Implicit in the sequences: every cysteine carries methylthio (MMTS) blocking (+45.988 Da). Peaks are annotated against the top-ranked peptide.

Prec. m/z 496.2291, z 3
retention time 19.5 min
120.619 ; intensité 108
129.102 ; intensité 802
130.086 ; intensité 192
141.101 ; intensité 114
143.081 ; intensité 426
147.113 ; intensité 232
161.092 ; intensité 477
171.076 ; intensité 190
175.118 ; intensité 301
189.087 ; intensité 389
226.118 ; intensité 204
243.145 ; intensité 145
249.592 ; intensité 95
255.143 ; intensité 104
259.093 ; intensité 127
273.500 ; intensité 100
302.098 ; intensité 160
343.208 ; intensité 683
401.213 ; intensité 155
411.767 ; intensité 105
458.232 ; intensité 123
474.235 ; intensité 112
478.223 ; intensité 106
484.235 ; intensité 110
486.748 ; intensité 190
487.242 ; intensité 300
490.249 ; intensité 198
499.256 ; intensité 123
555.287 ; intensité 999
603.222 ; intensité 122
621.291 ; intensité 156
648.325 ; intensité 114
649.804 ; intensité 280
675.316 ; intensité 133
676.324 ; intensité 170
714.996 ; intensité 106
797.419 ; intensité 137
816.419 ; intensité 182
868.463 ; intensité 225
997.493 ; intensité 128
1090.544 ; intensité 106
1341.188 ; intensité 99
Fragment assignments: [(175.118, "y1"), (343.208, "y3"), (458.232, "y4"), (555.287, "y5"), (797.419, "y7"), (868.463, "y8"), (997.493, "y9"), (499.256, "y9^2"), (621.291, "y11^2"), (649.804, "y12^2"), (189.087, "b2"), (255.143, "y2-NH3"), (490.249, "y9-H2O^2"), (171.076, "b2-H2O"), (161.092, "a2"), (243.145, "int NK"), (259.093, "int EE"), (302.098, "int GDE")]
ID: STGDEEANKPDAPR
Confidence: 99%
Calculated mass: 1485.6696 Da
Bond coverage: 9 of 13
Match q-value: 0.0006
Organism: Marchantia polymorpha

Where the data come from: This sample is of Marchantia polymorpha origin. Digested with trypsin. Spectra from Orbitrap Exploris 480, fragmentation method HCD.